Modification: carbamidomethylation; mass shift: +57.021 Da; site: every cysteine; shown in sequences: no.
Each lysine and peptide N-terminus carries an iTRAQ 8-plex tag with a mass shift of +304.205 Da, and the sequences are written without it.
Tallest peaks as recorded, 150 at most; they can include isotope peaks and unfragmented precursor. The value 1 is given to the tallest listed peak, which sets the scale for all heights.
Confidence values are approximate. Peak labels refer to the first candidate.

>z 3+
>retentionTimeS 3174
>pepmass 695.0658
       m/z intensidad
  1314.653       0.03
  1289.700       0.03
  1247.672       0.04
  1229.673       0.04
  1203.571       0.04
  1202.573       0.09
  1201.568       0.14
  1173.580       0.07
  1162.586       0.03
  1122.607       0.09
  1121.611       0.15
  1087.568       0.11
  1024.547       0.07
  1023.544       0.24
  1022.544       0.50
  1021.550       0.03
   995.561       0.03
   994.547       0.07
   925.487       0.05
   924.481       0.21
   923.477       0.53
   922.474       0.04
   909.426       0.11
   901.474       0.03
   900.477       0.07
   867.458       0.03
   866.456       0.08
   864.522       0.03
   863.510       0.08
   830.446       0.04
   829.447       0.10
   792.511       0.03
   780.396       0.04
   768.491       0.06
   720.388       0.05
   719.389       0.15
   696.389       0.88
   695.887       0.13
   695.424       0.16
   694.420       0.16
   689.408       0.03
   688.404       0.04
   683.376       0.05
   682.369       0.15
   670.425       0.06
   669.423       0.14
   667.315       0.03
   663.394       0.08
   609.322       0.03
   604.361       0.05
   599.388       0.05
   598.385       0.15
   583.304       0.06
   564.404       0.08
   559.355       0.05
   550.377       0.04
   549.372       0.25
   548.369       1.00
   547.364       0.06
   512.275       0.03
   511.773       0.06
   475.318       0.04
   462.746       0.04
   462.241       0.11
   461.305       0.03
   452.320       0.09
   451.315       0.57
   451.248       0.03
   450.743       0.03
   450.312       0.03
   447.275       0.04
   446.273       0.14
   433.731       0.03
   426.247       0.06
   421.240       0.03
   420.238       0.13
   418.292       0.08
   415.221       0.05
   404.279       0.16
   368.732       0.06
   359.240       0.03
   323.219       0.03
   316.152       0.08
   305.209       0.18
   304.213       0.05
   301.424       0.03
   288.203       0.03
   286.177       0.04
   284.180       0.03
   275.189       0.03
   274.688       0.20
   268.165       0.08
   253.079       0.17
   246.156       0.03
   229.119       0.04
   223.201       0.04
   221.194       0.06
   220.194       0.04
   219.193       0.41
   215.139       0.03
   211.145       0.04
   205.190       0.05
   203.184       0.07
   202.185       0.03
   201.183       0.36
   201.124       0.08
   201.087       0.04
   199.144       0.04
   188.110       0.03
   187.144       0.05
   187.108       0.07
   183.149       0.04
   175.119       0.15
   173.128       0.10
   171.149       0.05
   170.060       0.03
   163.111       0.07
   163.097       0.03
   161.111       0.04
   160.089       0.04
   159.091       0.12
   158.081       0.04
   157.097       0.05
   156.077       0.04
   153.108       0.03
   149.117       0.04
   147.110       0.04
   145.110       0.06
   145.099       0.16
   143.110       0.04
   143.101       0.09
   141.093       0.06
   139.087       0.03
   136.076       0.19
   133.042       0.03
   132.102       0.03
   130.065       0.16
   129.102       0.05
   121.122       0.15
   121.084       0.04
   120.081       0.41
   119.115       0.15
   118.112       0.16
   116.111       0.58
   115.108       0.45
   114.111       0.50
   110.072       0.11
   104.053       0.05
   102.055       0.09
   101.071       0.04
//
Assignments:
m/z 451.32: y1 +K
m/z 548.37: y2 +P
m/z 274.69: y2²⁺
m/z 663.39: y3 +D
m/z 863.51: y5 +SL
m/z 404.28: b1 +V
m/z 475.32: b2 +A
m/z 604.36: b3 +E
m/z 719.39: b4 +D
m/z 866.46: b5 +F
m/z 923.48: b6 +G
m/z 1022.54: b7 +V
m/z 1121.61: b8 +V
m/z 1289.70: b10-H2O
m/z 994.55: a7
m/z 268.17: VVS-H2O internal
m/z 286.18: VVS internal
m/z 316.15: SLD internal
m/z 415.22: VSLD internal
m/z 102.06: imm(E)
m/z 305.21: whole tag
m/z 114.11: tag reporter
m/z 115.11: tag reporter
m/z 116.11: tag reporter
m/z 118.11: tag reporter
m/z 119.12: tag reporter
m/z 121.12: tag reporter
m/z 275.19: y2²⁺ isotope
m/z 452.32: y1 isotope
m/z 549.37: y2 isotope
m/z 550.38: y2 2nd isotope
m/z 720.39: b4 isotope
m/z 867.46: b5 isotope
m/z 924.48: b6 isotope
m/z 925.49: b6 2nd isotope
m/z 1023.54: b7 isotope
m/z 1024.55: b7 2nd isotope
m/z 1122.61: b8 isotope
Sequence: VAEDFGVVVSLDPK, 99%
Mods: only the fixed ones
Elemental formula: C81[13C]14H155N21[15N]2O28
Monoisotopic mass: 2082.1822 Da
Error: -3.2 ppm
Explained intensity: 46%
Precursor neutral mass: 2082.176 Da

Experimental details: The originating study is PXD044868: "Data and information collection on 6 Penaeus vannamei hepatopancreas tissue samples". Organism of origin: Penaeus vannamei. enzyme=trypsin. MS used: Q Exactive HF.